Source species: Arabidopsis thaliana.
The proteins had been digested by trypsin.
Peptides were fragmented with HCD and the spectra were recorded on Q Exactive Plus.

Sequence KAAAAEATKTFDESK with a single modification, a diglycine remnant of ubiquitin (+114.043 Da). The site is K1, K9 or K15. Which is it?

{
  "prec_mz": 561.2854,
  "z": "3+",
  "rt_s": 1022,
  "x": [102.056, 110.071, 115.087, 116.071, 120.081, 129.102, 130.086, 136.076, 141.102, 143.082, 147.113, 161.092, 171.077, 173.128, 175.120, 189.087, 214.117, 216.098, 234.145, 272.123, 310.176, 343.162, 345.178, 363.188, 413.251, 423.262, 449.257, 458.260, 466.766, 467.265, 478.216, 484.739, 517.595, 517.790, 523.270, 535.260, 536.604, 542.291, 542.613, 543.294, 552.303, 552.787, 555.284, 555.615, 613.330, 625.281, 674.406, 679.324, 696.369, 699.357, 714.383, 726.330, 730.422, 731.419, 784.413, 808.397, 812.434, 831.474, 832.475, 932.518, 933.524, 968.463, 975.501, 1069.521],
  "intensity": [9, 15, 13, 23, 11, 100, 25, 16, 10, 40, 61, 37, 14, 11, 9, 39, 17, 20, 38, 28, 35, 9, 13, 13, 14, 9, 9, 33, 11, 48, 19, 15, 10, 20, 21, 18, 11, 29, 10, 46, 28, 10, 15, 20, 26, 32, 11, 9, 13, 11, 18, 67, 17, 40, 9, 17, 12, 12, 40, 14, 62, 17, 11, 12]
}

y1 at 147.113, y2 at 234.145 and y6 at 726.330: consistent with K9, not with K15. The modification must be on K9, not on K1, to fit y8++ at 535.260, b6 at 542.291 and b7 at 613.330. The modification is placed on K9, which gives KAAAAEATK(+114.04)TFDESK.

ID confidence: 99%
Explained peaks: E immonium at 102.056; F immonium at 120.081; y1-H2O at 129.102; y1-NH3 at 130.086; y1 at 147.113; internal AAA at 214.117; y2 at 234.145; internal AAE at 272.123; internal AAAE at 343.162; y3-H2O at 345.178; y3 at 363.188; b5 at 413.251; y4 at 478.216; y7++ at 484.739; y8++ at 535.260; b6 at 542.291; precursor-H2O+++ at 555.284; precursor-NH3+++ at 555.615; b7 at 613.330; y5 at 625.281; b8-H2O at 696.369; b8 at 714.383; y6 at 726.330; y7 at 968.463; y8 at 1069.521
Likely interfering peptide: STTTGHLIYK, charge 2, m/z 560.80; its peaks: b2 at 189.087; y2 at 310.176; y3 at 423.262; y6 at 730.422; y7 at 831.474; y8 at 932.518